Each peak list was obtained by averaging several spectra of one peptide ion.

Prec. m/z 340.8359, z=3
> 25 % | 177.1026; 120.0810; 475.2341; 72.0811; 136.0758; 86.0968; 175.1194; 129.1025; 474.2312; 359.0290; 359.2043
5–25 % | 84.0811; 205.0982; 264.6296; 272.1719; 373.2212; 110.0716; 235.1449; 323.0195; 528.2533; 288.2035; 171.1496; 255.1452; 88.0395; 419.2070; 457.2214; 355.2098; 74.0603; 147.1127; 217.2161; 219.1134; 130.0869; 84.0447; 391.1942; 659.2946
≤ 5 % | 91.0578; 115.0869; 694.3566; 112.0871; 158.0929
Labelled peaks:
V immonium: 72.0811
E-H2O immonium: 84.0447
H immonium: 110.0716
R-NH3 immonium: 112.0871
Y immonium: 136.0758
y1-NH3: 158.0929
a2: 171.1496
y1: 175.1194
y4²⁺: 264.6296
y3: 391.1942
b4-H2O: 475.2341
y4: 528.2533
y5: 659.2946
Sequence: VVYMHSER (0.99)
Modified residues: none; Formula: C44H69N13O13S; Intensity explained: 33%; Bonds covered: 4 of 7; Protein match: Chromosomal replication initiator protein DnaA (dnaA, P03004); Species: Escherichia coli

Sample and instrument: The origin of the sample is Escherichia coli. The fragments were produced by HCD.